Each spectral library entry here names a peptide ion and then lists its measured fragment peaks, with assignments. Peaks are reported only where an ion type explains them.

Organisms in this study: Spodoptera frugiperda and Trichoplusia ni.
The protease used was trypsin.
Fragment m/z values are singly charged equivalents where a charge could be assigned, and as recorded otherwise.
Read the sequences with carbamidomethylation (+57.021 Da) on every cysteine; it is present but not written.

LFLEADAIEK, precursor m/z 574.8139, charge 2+
[120.081, 100] = Imm-F; [233.165, 76] = a2; [261.160, 33] = b2; [888.467, 23] = y8;
[775.383, 17] = y7; [646.341, 14] = y6; [276.155, 13] = y2; [258.145, 11] = y2-18;
[460.278, 11] = y4; [387.151, 10] = int EADA; [243.134, 10] = int LE; [147.113, 9] = y1;
[389.240, 8] = y3; [215.139, 7] = int LE-28; [129.102, 7] = y1-18; [258.109, 6] = int ADA;
[429.198, 6] = int LEAD; [316.114, 5] = int EAD; [1035.537, 5] = y9; [314.171, 4] = int LEA;
[298.103, 4] = int EAD-18; [130.086, 4] = y1-17; [371.193, 3] = int ADAI; [757.374, 3] = y7-18;
[185.129, 3] = int AI; [157.134, 3] = int AI-28
P(correct): 0.99